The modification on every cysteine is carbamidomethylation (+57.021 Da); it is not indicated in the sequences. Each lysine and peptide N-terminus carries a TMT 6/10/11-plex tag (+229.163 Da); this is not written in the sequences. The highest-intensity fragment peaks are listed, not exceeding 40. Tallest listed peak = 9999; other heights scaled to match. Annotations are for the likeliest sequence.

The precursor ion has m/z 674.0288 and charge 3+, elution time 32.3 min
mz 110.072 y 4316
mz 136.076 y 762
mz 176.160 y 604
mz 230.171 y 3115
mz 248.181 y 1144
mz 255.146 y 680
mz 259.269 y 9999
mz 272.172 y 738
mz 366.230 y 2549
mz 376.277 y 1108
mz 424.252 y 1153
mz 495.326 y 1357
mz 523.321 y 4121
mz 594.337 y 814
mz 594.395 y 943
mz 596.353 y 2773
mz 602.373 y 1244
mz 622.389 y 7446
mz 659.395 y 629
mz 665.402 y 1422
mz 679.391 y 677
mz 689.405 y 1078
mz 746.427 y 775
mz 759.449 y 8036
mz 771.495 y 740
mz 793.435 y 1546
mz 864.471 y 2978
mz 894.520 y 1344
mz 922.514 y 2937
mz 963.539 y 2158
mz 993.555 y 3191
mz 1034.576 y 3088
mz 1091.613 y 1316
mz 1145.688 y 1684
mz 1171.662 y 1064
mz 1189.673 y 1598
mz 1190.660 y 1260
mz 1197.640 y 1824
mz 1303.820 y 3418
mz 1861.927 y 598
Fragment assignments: 272.172 (y2 +PR) | 596.353 (y6) | 424.252 (b2 +HG) | 523.321 (b3 +V) | 622.389 (b4 +V) | 759.449 (b5 +H) | 922.514 (b6 +Y) | 993.555 (b7 +A) | 255.146 (y2-NH3) | 679.391 (y7-CH4SO) | 793.435 (y8-CH4SO) | 864.471 (y9-CH4SO) | 963.539 (y10-CH4SO) | 1034.576 (y11-CH4SO) | 1197.640 (y12-CH4SO) | 495.326 (a3) | 594.395 (a4) | 894.520 (a6) | 110.072 (Imm-H) | 136.076 (Imm-Y) | 230.171 (cleaved tag)
Hits: {"HGVVHYAVANM[+15.9949]PGAVPR": "99%"}
Calculated monoisotopic mass: 2019.0675 Da; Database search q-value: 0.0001; From protein: Alanine dehydrogenase (ald, Q08352); Organism: Bacillus subtilis; Neutral mass: 2019.065 Da

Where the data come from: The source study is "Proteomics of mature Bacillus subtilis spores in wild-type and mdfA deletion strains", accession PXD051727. Species of origin: Bacillus subtilis PY79. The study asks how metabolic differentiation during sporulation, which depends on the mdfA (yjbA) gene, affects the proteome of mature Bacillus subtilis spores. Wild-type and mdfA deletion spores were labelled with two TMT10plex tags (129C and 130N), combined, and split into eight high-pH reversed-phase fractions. Sample details: strain: PY79; material: mature spores; extract: high pH reversed-phase peptide fraction; fraction: 5. Enzyme: trypsin. Data were collected on Orbitrap Fusion.